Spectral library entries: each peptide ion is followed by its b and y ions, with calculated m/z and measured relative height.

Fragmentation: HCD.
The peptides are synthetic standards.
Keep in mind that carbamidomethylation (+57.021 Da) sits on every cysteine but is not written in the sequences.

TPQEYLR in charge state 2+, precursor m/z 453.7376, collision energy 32
175.119	17	y1+
199.108	8	b2+
288.203	8	y2+
327.166	1	b3+
354.687	2	y5++
403.214	100	y6++
451.266	20	y3+
456.209	1	b4+
580.309	45	y4+
708.367	63	y5+
805.420	15	y6+

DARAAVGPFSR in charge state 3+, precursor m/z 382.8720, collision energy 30
175.119	19	y1+
243.127	4	b5++
253.640	53	y4++
262.151	28	y2+
282.150	8	y5++
343.172	10	b3+
409.219	91	y3+
414.210	14	b4+
480.772	2	y9++
485.247	100	b5+
506.272	52	y4+
563.294	64	y5+
584.315	19	b6+
641.337	34	b7+
662.362	5	y6+

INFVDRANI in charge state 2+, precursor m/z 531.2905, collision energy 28
132.102	3	y1+
228.134	71	b2+
375.203	18	b3+
417.727	5	y7++
465.743	7	b8++
473.283	6	y4+
474.271	4	b4+
474.749	4	y8++
588.310	50	y5+
687.378	50	y6+
745.399	4	b6+
816.436	4	b7+
834.447	100	y7+
930.479	5	b8+
948.490	38	y8+

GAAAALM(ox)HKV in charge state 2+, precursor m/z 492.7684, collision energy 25
118.086	5	y1+
129.066	24	b2+
200.103	50	b3+
246.181	16	y2+
271.140	38	b4+
342.177	25	b5+
357.702	12	y6++
383.240	15	y3+
393.221	44	y7++
428.739	100	y8++
434.229	24	b9++
455.261	8	b6+
464.258	8	y9++
530.276	20	y4+
602.297	7	b7+
643.360	46	y5+
714.397	62	y6+
739.356	11	b8+
785.434	37	y7+
856.471	18	y8+

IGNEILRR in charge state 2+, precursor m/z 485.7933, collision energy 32
171.113	18	b2+
175.119	100	y1+
279.198	20	y4++
285.156	10	b3+
331.220	6	y2+
400.741	27	y6++
414.198	24	b4+
429.251	69	y7++
444.304	11	y3+
557.388	12	y4+
796.468	34	b7+
800.474	14	y6+
857.495	22	y7+

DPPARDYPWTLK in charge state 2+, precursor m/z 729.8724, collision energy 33
147.113	9	y1+
213.087	1	b2+
260.197	8	y2+
361.245	6	y3+
456.714	2	b8++
537.278	6	b5+
623.833	6	y10++
644.377	3	y5+
672.359	100	y11++
807.440	3	y6+
815.368	2	b7+
1199.548	2	b10+
1246.658	4	y10+

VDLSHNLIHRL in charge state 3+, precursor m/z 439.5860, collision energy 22
132.102	4	y1+
213.135	1	y3++
215.103	15	b2+
288.203	1	y2+
333.664	1	b6++
390.206	2	b7++
425.262	14	y3+
451.770	9	y7++
495.286	22	y8++
538.346	5	y4+
551.828	63	y9++
609.341	100	y10++
651.430	2	y5+
666.321	2	b6+
765.473	3	y6+
779.405	4	b7+

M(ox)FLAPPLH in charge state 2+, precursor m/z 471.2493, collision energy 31
156.077	38	y1+
232.137	2	y4++
269.161	3	y2+
295.111	29	b2+
366.214	17	y3+
408.195	31	b3+
463.266	100	y4+
479.232	4	b4+
534.303	26	y5+
647.388	10	y6+
794.456	3	y7+

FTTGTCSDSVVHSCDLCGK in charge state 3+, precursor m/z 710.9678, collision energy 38
147.113	26	y1+
204.134	59	y2+
249.123	32	b2+
364.165	77	y3+
477.249	44	y4+
488.702	26	y8++
538.237	11	y9++
592.276	18	y5+
631.287	12	y11++
688.800	9	y12++
732.316	22	y13++
752.307	28	y6+
812.332	14	y14++
839.339	100	y7+
891.366	9	y16++
976.398	95	y8+
1075.466	48	y9+
1174.534	4	y10+
1261.566	11	y11+
1376.593	10	y12+
1463.625	8	y13+